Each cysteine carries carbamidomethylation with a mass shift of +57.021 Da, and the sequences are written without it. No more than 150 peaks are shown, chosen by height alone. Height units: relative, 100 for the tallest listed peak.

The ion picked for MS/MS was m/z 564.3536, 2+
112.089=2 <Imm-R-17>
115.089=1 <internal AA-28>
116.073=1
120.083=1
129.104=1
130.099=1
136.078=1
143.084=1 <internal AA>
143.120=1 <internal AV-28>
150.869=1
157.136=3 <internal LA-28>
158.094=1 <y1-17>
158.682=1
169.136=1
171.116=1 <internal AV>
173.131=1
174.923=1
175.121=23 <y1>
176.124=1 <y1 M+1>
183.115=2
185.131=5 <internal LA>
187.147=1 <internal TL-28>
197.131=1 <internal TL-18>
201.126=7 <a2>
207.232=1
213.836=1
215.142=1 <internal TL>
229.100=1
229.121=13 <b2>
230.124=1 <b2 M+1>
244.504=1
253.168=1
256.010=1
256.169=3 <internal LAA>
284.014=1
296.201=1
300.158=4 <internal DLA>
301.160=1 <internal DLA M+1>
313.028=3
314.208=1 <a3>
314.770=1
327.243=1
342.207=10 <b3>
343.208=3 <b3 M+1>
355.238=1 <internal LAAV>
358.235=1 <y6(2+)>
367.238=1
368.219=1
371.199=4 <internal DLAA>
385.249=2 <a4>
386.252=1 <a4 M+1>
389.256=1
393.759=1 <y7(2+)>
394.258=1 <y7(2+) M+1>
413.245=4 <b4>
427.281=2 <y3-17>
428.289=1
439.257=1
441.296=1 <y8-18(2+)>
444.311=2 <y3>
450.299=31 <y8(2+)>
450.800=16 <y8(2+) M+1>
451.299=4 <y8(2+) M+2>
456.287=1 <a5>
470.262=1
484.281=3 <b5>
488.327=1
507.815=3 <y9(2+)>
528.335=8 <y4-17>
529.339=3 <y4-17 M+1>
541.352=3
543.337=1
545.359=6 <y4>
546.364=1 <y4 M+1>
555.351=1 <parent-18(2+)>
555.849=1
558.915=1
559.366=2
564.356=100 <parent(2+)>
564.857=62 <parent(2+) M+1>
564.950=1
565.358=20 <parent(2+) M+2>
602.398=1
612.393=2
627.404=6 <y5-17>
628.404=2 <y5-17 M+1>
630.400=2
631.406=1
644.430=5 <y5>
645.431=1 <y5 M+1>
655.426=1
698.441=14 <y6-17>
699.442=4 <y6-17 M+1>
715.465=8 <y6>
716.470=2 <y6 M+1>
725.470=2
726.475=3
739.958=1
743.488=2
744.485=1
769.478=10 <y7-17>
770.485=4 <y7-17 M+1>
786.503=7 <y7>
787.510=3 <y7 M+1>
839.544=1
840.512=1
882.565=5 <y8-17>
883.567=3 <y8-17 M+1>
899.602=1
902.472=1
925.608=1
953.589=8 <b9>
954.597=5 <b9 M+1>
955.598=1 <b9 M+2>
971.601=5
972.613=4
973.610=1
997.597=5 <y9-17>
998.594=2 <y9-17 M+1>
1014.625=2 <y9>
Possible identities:
1. LDLAAVTLRR, 0.99
Formula: C49H90N16O14
Precursor mass error: +9.2 ppm
Intensity explained: 89%
Bond coverage: 8 of 9
Protein: Endosomal transmembrane epsin interactor 1 (ENTREP1, Q15884)
Organism: Homo sapiens
Measured neutral mass: 1126.693 Da
Stretches of unproven order: L8-R9

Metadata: The analysed material came from Homo sapiens. The peptides come from proteins digested with trypsin. Fragmentation used: HCD.